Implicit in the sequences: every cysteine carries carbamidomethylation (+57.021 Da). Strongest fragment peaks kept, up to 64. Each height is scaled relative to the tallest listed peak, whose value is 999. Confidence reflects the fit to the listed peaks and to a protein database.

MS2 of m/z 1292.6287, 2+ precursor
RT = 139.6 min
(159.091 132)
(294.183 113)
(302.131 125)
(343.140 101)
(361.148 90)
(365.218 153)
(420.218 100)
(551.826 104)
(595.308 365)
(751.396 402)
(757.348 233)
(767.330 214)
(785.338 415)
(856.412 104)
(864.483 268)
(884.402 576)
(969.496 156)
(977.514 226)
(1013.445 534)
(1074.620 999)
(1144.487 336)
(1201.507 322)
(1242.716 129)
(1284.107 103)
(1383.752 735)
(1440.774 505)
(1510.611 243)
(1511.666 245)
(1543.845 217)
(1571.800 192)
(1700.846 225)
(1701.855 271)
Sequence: SSWWTHVEMGPPDPILGVTEAFK [0.99]
Formula: C120H174N28O34S; Calculated monoisotopic mass: 2583.2468 Da; From protein: Aspartate aminotransferase, mitochondrial (GOT2, P00505); Position in protein: 30-52; Organism: Homo sapiens; Observed mass: 2583.243 Da; Cleavage: one end was not made by the enzyme; Order taken from the database: S1-W3, W4-H6, P11-D13, P14-I15, G17-V18, T19-E20, F22-K23
Labelled peaks:
159.091: Imm-W
294.183: y2+
302.131: int. TEA
343.140: b3-H2O+
361.148: b3+
365.218: y3+
595.308: y5+
751.396: y7+
767.330: b6-H2O+
785.338: b6+
856.412: a7+
864.483: y8+
884.402: b7+
1013.445: b8+
1074.620: y10+
1144.487: b9+
1201.507: b10+
1284.107: precursor-NH3++
1383.752: y13+
1440.774: y14+
1571.800: y15+
1700.846: y16+
1701.855: y16+ 13C

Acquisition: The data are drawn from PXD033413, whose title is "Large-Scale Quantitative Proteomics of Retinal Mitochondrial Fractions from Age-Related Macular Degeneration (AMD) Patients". The analysed material came from Homo sapiens. The sample: material: retinal pigment epithelium, organelle-enriched fraction; clinical group: early AMD (Minnesota Grading System stage 2). Proteolysis: trypsin. Recorded on Orbitrap Fusion Lumos.